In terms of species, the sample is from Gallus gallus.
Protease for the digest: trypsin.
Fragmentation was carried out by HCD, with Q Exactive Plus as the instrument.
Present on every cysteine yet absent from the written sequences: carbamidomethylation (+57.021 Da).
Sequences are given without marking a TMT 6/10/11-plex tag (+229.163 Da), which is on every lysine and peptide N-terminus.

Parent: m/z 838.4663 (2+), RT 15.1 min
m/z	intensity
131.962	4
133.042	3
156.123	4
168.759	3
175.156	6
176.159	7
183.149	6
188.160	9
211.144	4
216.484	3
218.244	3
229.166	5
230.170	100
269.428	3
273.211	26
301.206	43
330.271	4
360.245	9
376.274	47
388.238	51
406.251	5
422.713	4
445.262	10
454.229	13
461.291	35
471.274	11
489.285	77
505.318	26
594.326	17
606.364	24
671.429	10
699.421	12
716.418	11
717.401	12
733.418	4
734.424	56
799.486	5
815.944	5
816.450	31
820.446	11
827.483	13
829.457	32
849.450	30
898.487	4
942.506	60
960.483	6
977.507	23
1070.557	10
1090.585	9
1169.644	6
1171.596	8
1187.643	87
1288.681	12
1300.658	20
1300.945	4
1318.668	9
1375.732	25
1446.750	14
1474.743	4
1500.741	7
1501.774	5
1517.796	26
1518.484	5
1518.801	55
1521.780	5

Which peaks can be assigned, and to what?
{"y1": 376.274, "y2": 505.318, "y3": 606.364, "y4": 734.424, "y5": 849.450, "y6": 977.507, "y7": 1090.585, "y8": 1187.643, "y8 2+": 594.326, "y9": 1288.681, "y10": 1375.732, "b1": 301.206, "b2": 388.238, "b3": 489.285, "b5": 699.421, "b6": 827.483, "b7": 942.506, "b8": 1070.557, "b10": 1300.658, "y4-H2O": 716.418, "y4-NH3": 717.401, "y6-NH3": 960.483, "y8-H2O": 1169.644, "b3-H2O": 471.274, "a1": 273.211, "a2": 360.245, "a3": 461.291, "a5": 671.429, "a6": 799.486, "precursor-H2O 2+": 829.457, "int PL-CO": 183.149, "int PL": 211.144, "int PLQD": 454.229, "intact tag": 230.170}

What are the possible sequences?
ASTPLQDQTEK, probability 0.99

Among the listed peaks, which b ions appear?
b1, b2, b3, b5, b6, b7, b8 and b10.

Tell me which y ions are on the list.
y1, y2, y3, y4, y5, y6, y7, y8, y9 and y10.